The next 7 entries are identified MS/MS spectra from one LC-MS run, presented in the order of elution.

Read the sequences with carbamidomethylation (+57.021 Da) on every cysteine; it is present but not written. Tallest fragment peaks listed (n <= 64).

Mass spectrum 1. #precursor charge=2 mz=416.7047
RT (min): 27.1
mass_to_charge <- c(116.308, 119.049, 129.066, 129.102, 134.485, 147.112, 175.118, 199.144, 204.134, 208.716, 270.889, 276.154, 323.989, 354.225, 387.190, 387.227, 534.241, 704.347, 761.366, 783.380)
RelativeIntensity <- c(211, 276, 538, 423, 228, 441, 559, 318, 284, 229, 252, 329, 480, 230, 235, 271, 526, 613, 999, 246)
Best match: AGGLEEEK [0.98]
Modified residues: none; Bond coverage: 5 of 7
Annotated peaks: 129.066 -> b2, 129.102 -> y1-H2O, 147.112 -> y1, 276.154 -> y2, 387.190 -> y3-H2O, 534.241 -> y4, 704.347 -> y6, 761.366 -> y7

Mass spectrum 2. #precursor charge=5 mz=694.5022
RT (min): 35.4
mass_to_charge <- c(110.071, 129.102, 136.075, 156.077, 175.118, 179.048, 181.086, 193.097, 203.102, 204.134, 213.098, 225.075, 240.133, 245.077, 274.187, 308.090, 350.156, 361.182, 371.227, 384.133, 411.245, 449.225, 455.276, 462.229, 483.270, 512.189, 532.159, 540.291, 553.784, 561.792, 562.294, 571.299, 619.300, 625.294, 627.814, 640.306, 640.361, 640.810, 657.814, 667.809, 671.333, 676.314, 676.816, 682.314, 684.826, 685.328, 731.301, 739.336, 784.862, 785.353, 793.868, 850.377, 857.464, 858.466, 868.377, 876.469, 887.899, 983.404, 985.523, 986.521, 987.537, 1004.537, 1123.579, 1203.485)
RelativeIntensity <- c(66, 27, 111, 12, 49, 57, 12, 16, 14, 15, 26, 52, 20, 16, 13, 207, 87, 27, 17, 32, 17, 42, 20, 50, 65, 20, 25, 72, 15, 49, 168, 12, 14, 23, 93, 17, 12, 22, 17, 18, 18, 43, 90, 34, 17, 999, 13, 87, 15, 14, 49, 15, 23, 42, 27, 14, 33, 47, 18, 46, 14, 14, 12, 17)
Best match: EKLPGHHDQSGQSQGMGMGTTTGYDEGGYTGER [0.90]
Modified residues: none; Bond coverage: 13 of 32
Annotated peaks: 110.071 -> Imm-H, 136.075 -> Imm-Y, 175.118 -> y1, 240.133 -> b2-H2O, 361.182 -> y3, 371.227 -> b3, 462.229 -> y4, 625.294 -> y5, 657.814 -> b12^2, 682.314 -> y6, 739.336 -> y7, 784.862 -> b15-H2O^2, 785.353 -> b15-NH3^2, 793.868 -> b15^2, 868.377 -> y8, 887.899 -> b17^2, 983.404 -> y9, 1203.485 -> y11

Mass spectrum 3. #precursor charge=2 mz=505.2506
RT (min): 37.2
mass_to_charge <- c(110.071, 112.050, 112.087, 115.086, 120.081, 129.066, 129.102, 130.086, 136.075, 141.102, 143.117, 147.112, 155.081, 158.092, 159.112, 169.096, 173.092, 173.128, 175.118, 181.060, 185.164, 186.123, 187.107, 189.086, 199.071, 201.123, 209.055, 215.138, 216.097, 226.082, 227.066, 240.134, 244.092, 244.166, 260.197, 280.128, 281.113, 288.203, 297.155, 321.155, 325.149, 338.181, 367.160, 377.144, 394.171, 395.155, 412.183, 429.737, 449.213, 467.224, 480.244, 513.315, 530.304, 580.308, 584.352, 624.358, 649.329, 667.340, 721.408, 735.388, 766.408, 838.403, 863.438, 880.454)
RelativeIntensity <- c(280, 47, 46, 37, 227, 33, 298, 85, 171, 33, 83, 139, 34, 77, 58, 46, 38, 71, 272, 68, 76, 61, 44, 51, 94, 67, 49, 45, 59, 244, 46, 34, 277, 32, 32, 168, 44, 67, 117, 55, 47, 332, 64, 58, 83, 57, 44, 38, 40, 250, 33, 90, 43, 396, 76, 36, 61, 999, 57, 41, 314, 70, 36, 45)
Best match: ENVSLEYR [0.99]
Modified residues: none; Bond coverage: 7 of 7
Annotated peaks: 112.087 -> Imm-R-NH3, 136.075 -> Imm-Y, 158.092 -> y1-NH3, 159.112 -> internal VS-CO, 169.096 -> internal VS-H2O, 173.128 -> internal SL-CO, 175.118 -> y1, 187.107 -> internal VS, 201.123 -> internal SL, 216.097 -> a2, 226.082 -> b2-H2O, 227.066 -> b2-NH3, 244.092 -> b2, 321.155 -> y2-NH3, 325.149 -> b3-H2O, 338.181 -> y2, 412.183 -> b4-H2O, 449.213 -> y3-H2O, 467.224 -> y3, 580.308 -> y4, 649.329 -> y5-H2O, 667.340 -> y5, 766.408 -> y6, 880.454 -> y7

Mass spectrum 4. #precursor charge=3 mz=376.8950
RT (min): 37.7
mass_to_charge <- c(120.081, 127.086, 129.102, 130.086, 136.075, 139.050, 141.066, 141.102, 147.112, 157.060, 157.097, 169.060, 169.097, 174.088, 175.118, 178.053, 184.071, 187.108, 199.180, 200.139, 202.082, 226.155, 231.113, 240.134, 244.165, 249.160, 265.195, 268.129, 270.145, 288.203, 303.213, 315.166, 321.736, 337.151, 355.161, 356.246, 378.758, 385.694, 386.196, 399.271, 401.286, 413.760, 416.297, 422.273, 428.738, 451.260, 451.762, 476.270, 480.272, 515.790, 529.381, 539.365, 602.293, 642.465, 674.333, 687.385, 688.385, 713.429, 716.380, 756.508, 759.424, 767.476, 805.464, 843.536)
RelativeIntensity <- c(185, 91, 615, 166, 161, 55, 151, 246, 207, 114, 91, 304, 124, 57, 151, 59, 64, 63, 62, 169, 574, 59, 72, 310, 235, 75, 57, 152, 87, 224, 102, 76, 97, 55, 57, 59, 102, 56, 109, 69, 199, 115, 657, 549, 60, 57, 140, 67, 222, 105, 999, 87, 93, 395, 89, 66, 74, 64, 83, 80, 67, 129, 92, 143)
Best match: EGVSNIILRK [0.99]
Modified residues: none; Bond coverage: 7 of 9
Annotated peaks: 129.102 -> y1-H2O, 130.086 -> y1-NH3, 147.112 -> y1, 157.097 -> internal GV, 169.060 -> b2-H2O, 169.097 -> internal VS-H2O, 174.088 -> internal SN-CO, 184.071 -> internal SN-H2O, 187.108 -> internal VS, 200.139 -> y3-NH3^2, 202.082 -> internal SN, 265.195 -> y4^2, 268.129 -> b3-H2O, 303.213 -> y2, 315.166 -> internal SNI, 321.736 -> y5^2, 355.161 -> b4-H2O, 378.758 -> y6^2, 399.271 -> y3-NH3, 413.760 -> y7-NH3^2, 416.297 -> y3, 422.273 -> y7^2, 529.381 -> y4, 642.465 -> y5, 756.508 -> y6, 843.536 -> y7

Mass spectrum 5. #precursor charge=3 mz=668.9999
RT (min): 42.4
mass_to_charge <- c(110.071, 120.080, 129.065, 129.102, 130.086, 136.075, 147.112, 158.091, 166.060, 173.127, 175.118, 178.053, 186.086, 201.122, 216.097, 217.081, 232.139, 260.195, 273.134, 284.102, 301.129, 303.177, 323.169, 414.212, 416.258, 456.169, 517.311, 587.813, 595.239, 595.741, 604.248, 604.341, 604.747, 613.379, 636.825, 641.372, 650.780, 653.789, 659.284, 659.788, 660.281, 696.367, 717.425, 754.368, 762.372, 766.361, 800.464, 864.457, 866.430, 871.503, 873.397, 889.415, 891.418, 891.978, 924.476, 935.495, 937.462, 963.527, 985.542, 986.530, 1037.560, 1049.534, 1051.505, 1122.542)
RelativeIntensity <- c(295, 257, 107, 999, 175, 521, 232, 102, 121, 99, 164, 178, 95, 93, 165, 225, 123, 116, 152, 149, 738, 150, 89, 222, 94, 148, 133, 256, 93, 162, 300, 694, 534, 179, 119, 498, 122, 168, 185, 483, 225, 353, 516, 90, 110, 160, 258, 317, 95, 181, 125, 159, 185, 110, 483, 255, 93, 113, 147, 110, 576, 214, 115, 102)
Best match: VKDNVDSDKIEAMANDLK [0.90]
Modified residues: none; Bond coverage: 6 of 17
Annotated peaks: 129.102 -> y1-H2O, 130.086 -> y1-NH3, 147.112 -> y1, 260.195 -> y2, 762.372 -> y7, 766.361 -> y14-NH3^2, 873.397 -> b8, 889.415 -> y16^2, 891.418 -> y8

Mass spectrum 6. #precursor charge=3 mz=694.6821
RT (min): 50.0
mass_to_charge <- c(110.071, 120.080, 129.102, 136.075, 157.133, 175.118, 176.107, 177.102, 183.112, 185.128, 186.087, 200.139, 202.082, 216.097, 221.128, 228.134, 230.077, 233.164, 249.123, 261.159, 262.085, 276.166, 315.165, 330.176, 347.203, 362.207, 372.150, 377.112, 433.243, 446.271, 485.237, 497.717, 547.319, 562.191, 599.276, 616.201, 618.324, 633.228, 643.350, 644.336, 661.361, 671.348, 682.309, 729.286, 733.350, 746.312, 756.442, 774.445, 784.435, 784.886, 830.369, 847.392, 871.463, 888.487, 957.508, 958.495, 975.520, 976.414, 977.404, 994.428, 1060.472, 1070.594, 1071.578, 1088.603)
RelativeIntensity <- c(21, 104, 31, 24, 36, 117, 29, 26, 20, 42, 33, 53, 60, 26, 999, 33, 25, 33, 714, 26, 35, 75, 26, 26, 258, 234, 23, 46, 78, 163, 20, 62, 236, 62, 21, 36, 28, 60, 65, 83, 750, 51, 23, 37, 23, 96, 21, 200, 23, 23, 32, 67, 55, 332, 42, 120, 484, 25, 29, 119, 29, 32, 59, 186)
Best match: TFLAGQDNM(ox)LSNINTVATR [0.99]
Modified residues: oxidation on M9; Bond coverage: 16 of 18
Annotated peaks: 120.080 -> Imm-F, 157.133 -> internal LA-CO, 175.118 -> y1, 185.128 -> internal LA, 186.087 -> internal GQ, 200.139 -> internal NI-CO, 202.082 -> internal SN, 216.097 -> internal NT, 221.128 -> a2, 228.134 -> internal NI, 230.077 -> internal DN, 233.164 -> internal FL-CO, 249.123 -> b2, 261.159 -> internal FL, 262.085 -> internal NM(ox), 276.166 -> y2, 315.165 -> internal LSN, 330.176 -> y3-NH3, 347.203 -> y3, 362.207 -> b3, 372.150 -> internal AGQD, 377.112 -> internal DNM(ox), 433.243 -> b4, 446.271 -> y4, 547.319 -> y5, 618.324 -> b6, 643.350 -> y6-H2O, 644.336 -> y6-NH3, 661.361 -> y6, 733.350 -> b7, 774.445 -> y7, 830.369 -> b8-NH3, 847.392 -> b8, 871.463 -> y8-NH3, 888.487 -> y8, 957.508 -> y9-H2O, 958.495 -> y9-NH3, 975.520 -> y9, 976.414 -> b9-H2O, 977.404 -> b9-NH3, 994.428 -> b9, 1070.594 -> y10-H2O, 1071.578 -> y10-NH3, 1088.603 -> y10

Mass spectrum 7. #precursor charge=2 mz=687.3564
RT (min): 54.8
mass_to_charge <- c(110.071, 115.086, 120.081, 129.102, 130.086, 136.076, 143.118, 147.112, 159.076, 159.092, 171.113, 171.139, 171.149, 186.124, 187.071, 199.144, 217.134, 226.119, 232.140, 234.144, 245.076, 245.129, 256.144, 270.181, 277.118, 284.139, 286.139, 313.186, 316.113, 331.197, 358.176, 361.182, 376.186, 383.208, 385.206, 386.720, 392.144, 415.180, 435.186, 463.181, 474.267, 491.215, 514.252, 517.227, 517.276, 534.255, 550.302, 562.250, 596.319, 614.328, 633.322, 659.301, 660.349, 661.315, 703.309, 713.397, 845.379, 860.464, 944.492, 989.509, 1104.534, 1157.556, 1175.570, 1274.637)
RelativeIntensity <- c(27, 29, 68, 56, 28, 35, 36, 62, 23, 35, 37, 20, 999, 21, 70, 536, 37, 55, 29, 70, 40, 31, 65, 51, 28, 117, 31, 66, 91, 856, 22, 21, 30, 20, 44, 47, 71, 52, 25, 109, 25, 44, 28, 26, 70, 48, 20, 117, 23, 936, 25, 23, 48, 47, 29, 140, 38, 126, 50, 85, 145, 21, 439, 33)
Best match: VVADEFVPWPSK [0.99]
Modified residues: none; Bond coverage: 11 of 11
Annotated peaks: 120.081 -> Imm-F, 129.102 -> y1-H2O, 130.086 -> y1-NH3, 143.118 -> internal VA-CO, 147.112 -> y1, 159.076 -> internal AD-CO, 159.092 -> Imm-W, 171.113 -> internal VA, 171.149 -> a2, 187.071 -> internal AD, 199.144 -> b2, 234.144 -> y2, 245.076 -> internal DE, 256.144 -> internal PW-CO, 270.181 -> b3, 277.118 -> internal EF, 284.139 -> internal PW, 286.139 -> internal VAD, 313.186 -> y3-H2O, 316.113 -> internal ADE, 331.197 -> y3, 358.176 -> internal EFV-H2O, 376.186 -> internal EFV, 383.208 -> internal VPW, 385.206 -> b4, 392.144 -> internal DEF, 415.180 -> internal VADE, 463.181 -> internal ADEF, 491.215 -> internal DEFV, 514.252 -> b5, 517.276 -> y4, 596.319 -> y5-H2O, 614.328 -> y5, 633.322 -> a6, 661.315 -> b6, 713.397 -> y6, 860.464 -> y7, 989.509 -> y8, 1104.534 -> y9, 1157.556 -> y10-H2O, 1175.570 -> y10, 1274.637 -> y11

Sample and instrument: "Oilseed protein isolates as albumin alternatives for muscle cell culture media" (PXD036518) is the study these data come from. Experimental condition: organism: Brassica napus; material: rapeseed protein isolate; extract: alkaline extraction, acid precipitation, soluble at pH 7.2, ultrafiltration 3 kDa. The protein sample was treated with trypsin for digestion. Acquisition details: instrument Orbitrap Exploris 480, fragmentation HCD.